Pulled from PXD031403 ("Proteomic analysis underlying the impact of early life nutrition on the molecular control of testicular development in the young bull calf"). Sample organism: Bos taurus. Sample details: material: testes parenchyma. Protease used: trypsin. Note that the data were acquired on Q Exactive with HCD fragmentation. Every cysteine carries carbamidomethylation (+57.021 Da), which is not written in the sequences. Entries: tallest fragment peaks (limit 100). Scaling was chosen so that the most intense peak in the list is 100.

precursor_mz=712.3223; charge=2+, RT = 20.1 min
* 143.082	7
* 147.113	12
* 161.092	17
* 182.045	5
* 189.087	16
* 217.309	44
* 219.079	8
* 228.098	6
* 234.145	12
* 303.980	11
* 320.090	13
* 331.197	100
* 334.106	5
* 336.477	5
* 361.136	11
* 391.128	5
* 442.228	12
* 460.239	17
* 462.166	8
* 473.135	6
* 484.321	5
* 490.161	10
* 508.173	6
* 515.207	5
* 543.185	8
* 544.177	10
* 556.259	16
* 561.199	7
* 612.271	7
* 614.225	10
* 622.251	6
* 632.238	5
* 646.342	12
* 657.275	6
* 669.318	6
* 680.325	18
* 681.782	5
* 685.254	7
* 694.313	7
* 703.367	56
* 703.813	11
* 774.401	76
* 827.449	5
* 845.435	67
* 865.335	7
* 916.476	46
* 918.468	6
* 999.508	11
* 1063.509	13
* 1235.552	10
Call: STGDM[+15.9949]AAAGSVEPSK (confidence 0.99)
Mods: oxidation on M5; Theoretical neutral mass: 1422.6297 Da; Error: +0.3 ppm; Matched intensity: 77%; Backbone bonds with an ion: 12 of 14; From protein: Tight junction protein 2 (TJP2, A0A3Q1NJS7); Protein positions: 445-459; Measured neutral mass: 1422.630 Da; Residues whose order the peaks leave open: S1-T2, G3-D4
Interpreted peaks: internal AA = 143.082 | y1 = 147.113 | a2 = 161.092 | b2 = 189.087 | internal M[+15.9949]A = 219.079 | b3-H2O = 228.098 | y2 = 234.145 | internal GDM[+15.9949] = 320.090 | y3 = 331.197 | internal DM[+15.9949]A = 334.106 | b4 = 361.136 | internal GDM[+15.9949]A = 391.128 | y4-H2O = 442.228 | y4 = 460.239 | b5-H2O = 490.161 | b5 = 508.173 | b6-CH4SO = 515.207 | b6-H2O = 561.199 | b7-H2O = 632.238 | y6 = 646.342 | precursor-CH4SO++ = 680.325 | y7 = 703.367 | precursor-NH3++ = 703.813 | y8 = 774.401 | y9 = 845.435 | b10 = 865.335 | y10 = 916.476 | y11-CH4SO = 999.508 | y11 = 1063.509 | y13 = 1235.552